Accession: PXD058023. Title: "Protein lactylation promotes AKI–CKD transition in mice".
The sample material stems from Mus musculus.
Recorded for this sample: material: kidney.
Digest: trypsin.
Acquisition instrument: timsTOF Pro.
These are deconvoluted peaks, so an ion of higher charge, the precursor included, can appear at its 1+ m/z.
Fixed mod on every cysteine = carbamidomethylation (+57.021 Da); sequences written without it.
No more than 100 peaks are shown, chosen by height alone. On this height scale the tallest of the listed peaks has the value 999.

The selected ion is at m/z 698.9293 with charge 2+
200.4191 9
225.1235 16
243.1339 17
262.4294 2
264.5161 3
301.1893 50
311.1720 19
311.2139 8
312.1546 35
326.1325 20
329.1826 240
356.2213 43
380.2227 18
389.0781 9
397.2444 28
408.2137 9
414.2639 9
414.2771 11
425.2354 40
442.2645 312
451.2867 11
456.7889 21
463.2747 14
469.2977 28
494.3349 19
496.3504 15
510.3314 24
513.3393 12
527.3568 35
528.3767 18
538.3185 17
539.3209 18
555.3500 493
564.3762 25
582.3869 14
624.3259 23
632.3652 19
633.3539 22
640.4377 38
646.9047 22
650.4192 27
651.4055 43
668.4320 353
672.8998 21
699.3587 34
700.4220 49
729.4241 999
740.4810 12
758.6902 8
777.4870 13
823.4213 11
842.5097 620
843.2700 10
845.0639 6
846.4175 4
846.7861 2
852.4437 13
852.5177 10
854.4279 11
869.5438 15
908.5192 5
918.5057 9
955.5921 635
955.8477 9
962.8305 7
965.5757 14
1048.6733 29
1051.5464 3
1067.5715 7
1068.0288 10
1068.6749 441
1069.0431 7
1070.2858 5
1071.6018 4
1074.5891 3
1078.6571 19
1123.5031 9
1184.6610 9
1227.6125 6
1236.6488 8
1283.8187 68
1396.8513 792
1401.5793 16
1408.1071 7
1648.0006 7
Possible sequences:
- NK[hydroxyisobutyryl]LILPGLISSR, probability 0.85
Formula: C63H113N17O18; Calculated mass: 1395.8449 Da; Error: -0.6 ppm; Neutral mass: 1395.844 Da
Ion assignments: 301.1893 a2 | 311.1720 b2-H2O | 312.1546 b2-NH3 | 329.1826 b2 | 425.2354 b3-NH3 | 442.2645 b3 | 469.2977 y9-H2O²⁺ | 527.3568 a4 | 538.3185 b4-NH3 | 555.3500 b4 | 632.3652 y6 | 640.4377 a5 | 650.4192 b5-H2O | 651.4055 b5-NH3 | 668.4320 b5 | 729.4241 y7 | 842.5097 y8 | 955.5921 y9 | 1048.6733 b9 | 1068.6749 y10 | 1396.8513 p